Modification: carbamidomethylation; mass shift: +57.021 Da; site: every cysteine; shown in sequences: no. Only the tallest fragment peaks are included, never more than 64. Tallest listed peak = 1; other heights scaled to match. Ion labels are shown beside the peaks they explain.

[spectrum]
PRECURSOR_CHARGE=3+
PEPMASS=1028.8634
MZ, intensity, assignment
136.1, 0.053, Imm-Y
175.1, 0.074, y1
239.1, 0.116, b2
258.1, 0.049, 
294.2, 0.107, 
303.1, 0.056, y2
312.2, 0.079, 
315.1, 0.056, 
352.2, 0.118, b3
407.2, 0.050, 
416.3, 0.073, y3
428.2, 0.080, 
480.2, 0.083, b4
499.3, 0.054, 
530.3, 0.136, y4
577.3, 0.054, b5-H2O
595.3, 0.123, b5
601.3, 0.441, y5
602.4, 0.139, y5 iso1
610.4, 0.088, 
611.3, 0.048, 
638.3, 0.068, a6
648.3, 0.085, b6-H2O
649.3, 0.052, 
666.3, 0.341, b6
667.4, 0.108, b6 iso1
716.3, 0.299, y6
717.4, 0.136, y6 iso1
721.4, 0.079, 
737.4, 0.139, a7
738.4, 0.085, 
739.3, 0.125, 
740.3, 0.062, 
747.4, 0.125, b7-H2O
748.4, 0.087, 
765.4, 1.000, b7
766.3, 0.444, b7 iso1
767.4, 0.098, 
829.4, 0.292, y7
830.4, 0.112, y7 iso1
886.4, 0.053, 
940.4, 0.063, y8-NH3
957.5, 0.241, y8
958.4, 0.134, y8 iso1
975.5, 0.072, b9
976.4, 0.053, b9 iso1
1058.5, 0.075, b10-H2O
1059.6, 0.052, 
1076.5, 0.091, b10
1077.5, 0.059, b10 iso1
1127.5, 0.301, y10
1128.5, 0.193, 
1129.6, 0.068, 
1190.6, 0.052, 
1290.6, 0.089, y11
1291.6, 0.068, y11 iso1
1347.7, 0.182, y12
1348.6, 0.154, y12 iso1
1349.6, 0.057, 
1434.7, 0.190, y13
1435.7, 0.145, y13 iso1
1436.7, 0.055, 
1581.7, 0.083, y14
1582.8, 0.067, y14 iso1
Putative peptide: THLQDAVPLTLGQEFSGYVAQLDANLQR
Match probability: 99%
Modifications: none
Chemical formula: C136H214N38O44
Calculated mass: 3083.5676 Da
Precursor mass error: +0.2 ppm
Share of listed intensity explained: 79%
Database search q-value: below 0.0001
Protein: Fumarate hydratase class II (fumC, Q116C7)
Position in protein: 192-219
Taxon: Trichodesmium erythraeum
Neutral mass: 3083.568 Da

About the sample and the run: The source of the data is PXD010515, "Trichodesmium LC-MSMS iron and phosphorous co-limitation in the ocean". The specimen is from Trichodesmium erythraeum IMS101. Sample details: strain: IMS101. Proteins were digested with trypsin. The instrument used was Orbitrap Fusion. MS2 resolution: low (0.5 m/z tolerance).